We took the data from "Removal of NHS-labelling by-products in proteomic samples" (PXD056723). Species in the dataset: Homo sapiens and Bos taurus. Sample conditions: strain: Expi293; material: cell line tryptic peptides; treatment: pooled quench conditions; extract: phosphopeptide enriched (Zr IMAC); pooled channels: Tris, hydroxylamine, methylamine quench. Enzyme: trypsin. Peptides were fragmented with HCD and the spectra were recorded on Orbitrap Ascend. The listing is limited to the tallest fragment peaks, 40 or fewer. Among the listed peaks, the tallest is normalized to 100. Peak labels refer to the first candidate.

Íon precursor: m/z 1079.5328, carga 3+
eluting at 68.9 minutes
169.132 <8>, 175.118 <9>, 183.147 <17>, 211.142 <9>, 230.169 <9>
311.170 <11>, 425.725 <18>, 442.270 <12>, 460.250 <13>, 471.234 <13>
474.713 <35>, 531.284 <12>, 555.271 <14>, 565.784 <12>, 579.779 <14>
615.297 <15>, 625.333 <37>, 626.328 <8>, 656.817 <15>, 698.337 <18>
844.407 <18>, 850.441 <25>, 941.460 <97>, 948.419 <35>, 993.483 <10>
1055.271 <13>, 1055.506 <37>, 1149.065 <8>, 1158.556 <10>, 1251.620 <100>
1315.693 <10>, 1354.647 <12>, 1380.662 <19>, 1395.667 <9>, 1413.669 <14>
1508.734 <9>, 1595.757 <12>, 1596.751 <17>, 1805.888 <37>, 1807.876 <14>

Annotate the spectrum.
mz,ion
175.118,y1
460.250,y4
531.284,y5
844.407,y8
941.460,y9
471.234,y9²⁺
1055.506,y10
1251.620,y12
1380.662,y13
1508.734,y14
1595.757,y15
1805.888,y17
442.270,b1
948.419,b6
474.713,b6²⁺
1158.556,b8
579.779,b8²⁺
615.297,b9²⁺
993.483,b16²⁺
625.333,b4-H3PO4
850.441,b6-H3PO4
425.725,b6-H3PO4²⁺
656.817,b10-H2O²⁺
1413.669,b11-H2O
183.147,int. PL-CO
211.142,int. PL
311.170,int. PVN
555.271,int. PLSQE
1596.751,y15+i

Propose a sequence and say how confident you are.
(tmtpro)-HGGS(ph)PQPLATTPLSQEPVNPPSEASPTR [confident]